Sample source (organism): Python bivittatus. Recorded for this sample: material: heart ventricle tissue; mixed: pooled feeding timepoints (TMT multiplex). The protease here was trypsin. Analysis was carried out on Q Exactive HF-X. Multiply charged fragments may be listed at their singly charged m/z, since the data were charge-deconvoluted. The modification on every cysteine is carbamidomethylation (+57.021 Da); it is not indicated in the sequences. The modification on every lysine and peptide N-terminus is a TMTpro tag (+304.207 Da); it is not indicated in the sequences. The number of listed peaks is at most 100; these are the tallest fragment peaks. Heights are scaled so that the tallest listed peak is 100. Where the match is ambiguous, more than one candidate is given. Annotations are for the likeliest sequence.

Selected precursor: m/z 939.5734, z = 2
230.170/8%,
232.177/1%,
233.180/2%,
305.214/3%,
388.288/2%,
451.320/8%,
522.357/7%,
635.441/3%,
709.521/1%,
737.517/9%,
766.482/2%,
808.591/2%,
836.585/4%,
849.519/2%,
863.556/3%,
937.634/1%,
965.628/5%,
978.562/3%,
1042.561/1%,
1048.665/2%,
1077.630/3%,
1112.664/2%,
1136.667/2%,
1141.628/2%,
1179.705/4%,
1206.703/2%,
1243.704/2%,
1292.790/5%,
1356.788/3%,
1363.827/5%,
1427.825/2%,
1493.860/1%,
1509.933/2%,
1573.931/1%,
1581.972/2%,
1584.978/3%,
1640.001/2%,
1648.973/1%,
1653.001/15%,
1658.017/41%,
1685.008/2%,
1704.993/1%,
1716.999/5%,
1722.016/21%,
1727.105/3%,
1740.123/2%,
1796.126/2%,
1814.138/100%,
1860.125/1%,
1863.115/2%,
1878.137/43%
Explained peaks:
* 451.320 = y1+ +K
* 522.357 = y2+ +A
* 635.441 = y3+ +I
* 766.482 = y4+ +M
* 1042.561 = y6+ +EM(ox)
* 1141.628 = y7+ +V
* 737.517 = b1+ +K
* 836.585 = b2+ +V
* 965.628 = b3+ +E
* 1112.664 = b4+ +M(ox)
* 1243.704 = b5+ +M
* 1356.788 = b6+ +I
* 1427.825 = b7+ +A
* 849.519 = y5-CH4SO+
* 978.562 = y6-CH4SO+
* 1077.630 = y7-CH4SO+
* 1048.665 = b4-CH4SO+
* 1179.705 = b5-CH4SO+
* 1292.790 = b6-CH4SO+
* 1363.827 = b7-CH4SO+
* 709.521 = a1+
* 808.591 = a2+
* 937.634 = a3+
* 1878.137 = p+
* 305.214 = whole tag
Proposed peptide: KVEM(ox)MIAK (0.99)
Mods: oxidation on M4 | Matched intensity: 35% | Species: Python bivittatus